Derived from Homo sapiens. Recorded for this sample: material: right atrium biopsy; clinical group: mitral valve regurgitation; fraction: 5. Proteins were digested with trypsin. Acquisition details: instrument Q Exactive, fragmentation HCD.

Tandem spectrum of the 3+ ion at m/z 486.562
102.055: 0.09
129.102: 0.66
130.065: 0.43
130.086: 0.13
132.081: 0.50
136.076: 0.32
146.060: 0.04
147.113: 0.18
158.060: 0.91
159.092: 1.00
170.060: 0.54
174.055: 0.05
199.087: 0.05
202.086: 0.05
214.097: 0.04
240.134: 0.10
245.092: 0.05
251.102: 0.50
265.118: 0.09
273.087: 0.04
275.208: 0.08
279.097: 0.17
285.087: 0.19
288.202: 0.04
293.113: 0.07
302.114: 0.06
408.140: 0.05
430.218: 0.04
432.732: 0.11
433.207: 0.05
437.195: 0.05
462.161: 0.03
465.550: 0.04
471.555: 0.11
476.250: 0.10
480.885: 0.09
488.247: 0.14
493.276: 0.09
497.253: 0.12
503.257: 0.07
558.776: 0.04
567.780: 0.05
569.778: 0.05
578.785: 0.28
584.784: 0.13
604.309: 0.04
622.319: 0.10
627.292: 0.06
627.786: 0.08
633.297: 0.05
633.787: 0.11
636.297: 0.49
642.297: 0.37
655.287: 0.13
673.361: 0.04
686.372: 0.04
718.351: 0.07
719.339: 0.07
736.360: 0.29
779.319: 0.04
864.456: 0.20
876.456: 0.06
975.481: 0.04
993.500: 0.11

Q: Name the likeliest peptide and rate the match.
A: WDYEKNEW[+31.9898]KK
Estimated confidence: probable

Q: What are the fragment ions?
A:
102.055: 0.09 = immonium E
129.102: 0.66 = y1-H2O
130.065: 0.43 = ?
130.086: 0.13 = y1-NH3
132.081: 0.50 = ?
136.076: 0.32 = immonium Y
146.060: 0.04 = ?
147.113: 0.18 = y1
158.060: 0.91 = ?
159.092: 1.00 = immonium W
170.060: 0.54 = ?
174.055: 0.05 = ?
199.087: 0.05 = ?
202.086: 0.05 = ?
214.097: 0.04 = ?
240.134: 0.10 = ?
245.092: 0.05 = ?
251.102: 0.50 = DY-CO internal
265.118: 0.09 = YE-CO internal
273.087: 0.04 = ?
275.208: 0.08 = y2
279.097: 0.17 = DY internal
285.087: 0.19 = ?
288.202: 0.04 = ?
293.113: 0.07 = YE internal
302.114: 0.06 = b2
408.140: 0.05 = DYE internal
430.218: 0.04 = ?
432.732: 0.11 = y6++
433.207: 0.05 = ?
437.195: 0.05 = ?
462.161: 0.03 = NEW[+31.9898] internal
465.550: 0.04 = ?
471.555: 0.11 = ?
476.250: 0.10 = y3-NH3
480.885: 0.09 = prec-NH3+++
488.247: 0.14 = y7-H2O++
493.276: 0.09 = y3
497.253: 0.12 = y7++
503.257: 0.07 = ?
558.776: 0.04 = ?
567.780: 0.05 = ?
569.778: 0.05 = y8-H2O++
578.785: 0.28 = y8++
584.784: 0.13 = ?
604.309: 0.04 = y4-H2O
622.319: 0.10 = y4
627.292: 0.06 = y9-H2O++
627.786: 0.08 = y9-NH3++
633.297: 0.05 = ?
633.787: 0.11 = ?
636.297: 0.49 = y9++
642.297: 0.37 = ?
655.287: 0.13 = ?
673.361: 0.04 = ?
686.372: 0.04 = ?
718.351: 0.07 = y5-H2O
719.339: 0.07 = y5-NH3
736.360: 0.29 = y5
779.319: 0.04 = ?
864.456: 0.20 = y6
876.456: 0.06 = ?
975.481: 0.04 = y7-H2O
993.500: 0.11 = y7

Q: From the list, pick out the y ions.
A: y1, y2, y3, y4, y5, y6, y7, y8 and y9.

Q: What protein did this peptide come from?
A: Cytochrome c oxidase subunit 4 isoform 1, mitochondrial (COX4I1, P13073), residues 160 to 169.

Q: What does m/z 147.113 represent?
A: The identity of the m/z 147.113 peak is y1: the last residue (K), charge 1+.

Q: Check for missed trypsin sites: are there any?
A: Cleavage did not occur after K5 and K9; the total is 2.